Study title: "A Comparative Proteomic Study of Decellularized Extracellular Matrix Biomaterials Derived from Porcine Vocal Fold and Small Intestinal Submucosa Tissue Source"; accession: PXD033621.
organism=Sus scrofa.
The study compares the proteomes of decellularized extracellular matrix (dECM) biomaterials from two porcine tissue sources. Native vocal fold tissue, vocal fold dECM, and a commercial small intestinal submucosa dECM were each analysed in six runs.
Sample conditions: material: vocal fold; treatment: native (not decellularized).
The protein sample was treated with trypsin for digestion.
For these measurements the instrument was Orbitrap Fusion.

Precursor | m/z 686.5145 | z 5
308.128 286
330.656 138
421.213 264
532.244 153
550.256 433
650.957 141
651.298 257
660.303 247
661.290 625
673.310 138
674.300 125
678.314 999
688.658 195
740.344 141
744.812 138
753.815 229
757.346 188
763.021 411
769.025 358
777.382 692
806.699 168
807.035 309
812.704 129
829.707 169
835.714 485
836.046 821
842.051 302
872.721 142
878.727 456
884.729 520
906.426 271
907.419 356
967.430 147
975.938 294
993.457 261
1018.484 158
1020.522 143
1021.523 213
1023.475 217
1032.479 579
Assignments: 308.128 y2 | 330.656 y5-H2O^2 | 421.213 y3 | 532.244 y4-H2O | 550.256 y4 | 650.957 b16^3 | 651.298 b16^3 M+1 | 660.303 y5-H2O | 661.290 y5-NH3 | 673.310 b11^2 | 674.300 y12-H2O^2 | 678.314 y5 | 688.658 b17^3 | 744.812 b12-H2O^2 | 753.815 b12^2 | 769.025 b20^3 | 777.382 y6 | 812.704 b21^3 | 884.729 b23^3 | 906.426 y7 | 967.430 b16-NH3^2 | 975.938 b16^2 | 993.457 y8 | 1023.475 b17-H2O^2 | 1032.479 b17^2
Candidate: ESEKQNYLSEHC(cm)PPLHLPGSMSEVQELC(cm)K
How sure: 90%
Modified residues: carboxymethylation on C12 and carboxymethylation on C28; Formula: C145H226N38O52S3; Theoretical neutral mass: 3427.5370 Da; Intensity explained: 64%; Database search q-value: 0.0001; Precursor neutral mass: 3427.536 Da; Stretches of unproven order: E1-H11, P13-H16, P18-S20, C28-K29